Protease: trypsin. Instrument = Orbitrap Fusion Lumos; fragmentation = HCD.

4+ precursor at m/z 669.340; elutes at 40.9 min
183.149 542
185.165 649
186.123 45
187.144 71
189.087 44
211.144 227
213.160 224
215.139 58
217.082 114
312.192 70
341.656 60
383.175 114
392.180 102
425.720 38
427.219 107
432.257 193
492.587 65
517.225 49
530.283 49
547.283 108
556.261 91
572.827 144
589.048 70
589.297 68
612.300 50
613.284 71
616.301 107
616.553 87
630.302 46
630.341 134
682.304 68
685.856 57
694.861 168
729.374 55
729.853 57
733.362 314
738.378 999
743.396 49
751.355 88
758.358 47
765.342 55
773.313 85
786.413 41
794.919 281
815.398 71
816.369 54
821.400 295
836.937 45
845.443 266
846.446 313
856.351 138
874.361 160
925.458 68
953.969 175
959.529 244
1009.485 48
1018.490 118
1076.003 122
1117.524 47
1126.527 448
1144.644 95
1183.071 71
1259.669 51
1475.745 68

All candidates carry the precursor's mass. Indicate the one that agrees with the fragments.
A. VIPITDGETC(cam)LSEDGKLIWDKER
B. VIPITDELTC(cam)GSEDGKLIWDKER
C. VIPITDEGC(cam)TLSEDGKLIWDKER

The answer is C, VIPITDEGC(cam)TLSEDGKLIWDKER.

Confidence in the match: very high
Assigned peaks:
- internal IP-CO, 183.149
- a2+, 185.165
- internal GK, 186.123
- internal IT-CO, 187.144
- internal TD-CO, 189.087
- internal IP, 211.144
- b2+, 213.160
- internal IT, 215.139
- internal TD, 217.082
- internal PIT, 312.192
- internal PITD, 427.219
- y3+, 432.257
- y12+++, 492.587
- y13+++, 530.283
- y4+, 547.283
- internal PITDE, 556.261
- y9++, 572.827
- internal PITDEG, 613.284
- y21++++, 616.301
- y21++++ 13C, 616.553
- y10++, 630.341
- y11-H2O++, 685.856
- y11++, 694.861
- y12-H2O++, 729.374
- y5+, 733.362
- y12++, 738.378
- y19+++, 751.355
- y13-NH3++, 786.413
- y13++, 794.919
- y21+++, 821.400
- y14-NH3++, 836.937
- y14++, 845.443
- y6+, 846.446
- y15++, 925.458
- y16++, 953.969
- y7+, 959.529
- y17-H2O++, 1009.485
- y17++, 1018.490
- y18++, 1076.003
- y19-H2O++, 1117.524
- y19++, 1126.527
- y9+, 1144.644
- y20++, 1183.071
- y10+, 1259.669
- y12+, 1475.745